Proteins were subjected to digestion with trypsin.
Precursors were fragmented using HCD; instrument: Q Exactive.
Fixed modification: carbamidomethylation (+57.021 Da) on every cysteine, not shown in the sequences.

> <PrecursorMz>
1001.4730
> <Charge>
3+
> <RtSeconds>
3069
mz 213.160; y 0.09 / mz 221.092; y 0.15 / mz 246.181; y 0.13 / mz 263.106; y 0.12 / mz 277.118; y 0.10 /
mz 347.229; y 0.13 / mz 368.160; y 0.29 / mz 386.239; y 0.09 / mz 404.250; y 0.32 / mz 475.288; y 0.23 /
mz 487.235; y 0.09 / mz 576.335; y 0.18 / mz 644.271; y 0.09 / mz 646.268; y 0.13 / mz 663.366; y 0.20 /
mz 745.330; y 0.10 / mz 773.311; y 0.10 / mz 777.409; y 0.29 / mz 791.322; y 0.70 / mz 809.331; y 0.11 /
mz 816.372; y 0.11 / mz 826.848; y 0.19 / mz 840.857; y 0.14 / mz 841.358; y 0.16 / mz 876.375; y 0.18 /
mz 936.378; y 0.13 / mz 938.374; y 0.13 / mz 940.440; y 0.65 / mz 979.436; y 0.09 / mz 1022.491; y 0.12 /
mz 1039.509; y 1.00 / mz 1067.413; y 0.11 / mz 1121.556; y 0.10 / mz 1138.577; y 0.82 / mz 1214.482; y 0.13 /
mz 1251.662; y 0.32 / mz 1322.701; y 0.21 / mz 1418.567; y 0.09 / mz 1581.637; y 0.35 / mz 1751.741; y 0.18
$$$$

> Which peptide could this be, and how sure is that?
#1 YGFFEEYKTDDADVAIVVM(diox)NSTAGTVK | 0.90

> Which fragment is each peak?
y2 +VK 246.181
y3 +T 347.229
y4 +G 404.250
y5 +A 475.288
y6 +T 576.335
y7 +S 663.366
y8 +N 777.409
y9 +M(diox) 940.440
y10 +V 1039.509
y11 +V 1138.577
y12 +I 1251.662
y13 +A 1322.701
b2 +YG 221.092
b3 +F 368.160
b5 +FE 644.271
b6 +E 773.311
b7 +Y 936.378
b13 1581.637
b13++ 791.322
b14++ +V 840.857
b15 +A 1751.741
b15++ 876.375
y4-H2O 386.239
y10-NH3 1022.491
y11-NH3 1121.556
internal IV 213.160
internal VM(diox) 263.106
internal FE 277.118
b14++ M+1 841.358

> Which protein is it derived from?
Pyruvate flavodoxin/ferredoxin oxidoreductase domain protein (Cthe_2392, A3DI15, Acetivibrio thermocellus), residues 251 to 277.

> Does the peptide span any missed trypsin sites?
1 in total, after K8.

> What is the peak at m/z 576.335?
The ion at m/z 576.335 is y6, corresponding to the last 6 residues (TAGTVK), charge 1+.